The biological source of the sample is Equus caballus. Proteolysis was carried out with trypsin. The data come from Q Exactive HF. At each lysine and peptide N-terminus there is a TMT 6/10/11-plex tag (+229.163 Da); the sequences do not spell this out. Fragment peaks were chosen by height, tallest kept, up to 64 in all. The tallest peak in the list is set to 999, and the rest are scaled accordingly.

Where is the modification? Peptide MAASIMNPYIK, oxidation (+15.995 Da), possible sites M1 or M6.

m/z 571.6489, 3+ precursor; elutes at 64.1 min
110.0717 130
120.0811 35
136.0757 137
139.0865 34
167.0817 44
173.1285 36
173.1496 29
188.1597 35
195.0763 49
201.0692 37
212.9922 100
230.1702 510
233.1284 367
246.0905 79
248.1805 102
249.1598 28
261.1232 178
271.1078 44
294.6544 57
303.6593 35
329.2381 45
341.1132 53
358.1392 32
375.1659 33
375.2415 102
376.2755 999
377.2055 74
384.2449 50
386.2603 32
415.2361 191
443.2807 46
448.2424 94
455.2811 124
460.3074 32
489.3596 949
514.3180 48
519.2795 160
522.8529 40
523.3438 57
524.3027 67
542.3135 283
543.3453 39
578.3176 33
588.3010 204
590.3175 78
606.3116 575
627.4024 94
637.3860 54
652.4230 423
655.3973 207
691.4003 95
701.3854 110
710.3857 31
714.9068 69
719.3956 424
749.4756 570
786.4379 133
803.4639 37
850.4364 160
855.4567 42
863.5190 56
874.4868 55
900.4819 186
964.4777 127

Checked against b3 at 519.2795, b4 at 606.3116 and b5 at 719.3956: M1 fits, no fit for M6. M(+15.99)AASIMNPYIK, modified at M1.

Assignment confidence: secure, 99%
Annotation:
* 376.2755 = y1
* 489.3596 = y2
* 606.3116 = b4
* 749.4756 = y4
* 230.1702 = whole tag
* 719.3956 = b5
* 652.4230 = y3
* 233.1284 = int PY-CO
* 542.3135 = b4-CH4SO
* 655.3973 = b5-CH4SO
* 588.3010 = b4-H2O
* 900.4819 = b7-CH4SO
* 261.1232 = int PY
* 850.4364 = b6
* 519.2795 = b3
* 136.0757 = immonium Y
* 786.4379 = b6-CH4SO
* 964.4777 = b7
* 455.2811 = b3-CH4SO
* 701.3854 = b5-H2O
* 375.2415 = y4^2+
* 691.4003 = a5
* 448.2424 = b2
* 246.0905 = int MN
* 377.2055 = b1
* 863.5190 = y5
* 384.2449 = b2-CH4SO
* 578.3176 = a4
* 375.1659 = int NPY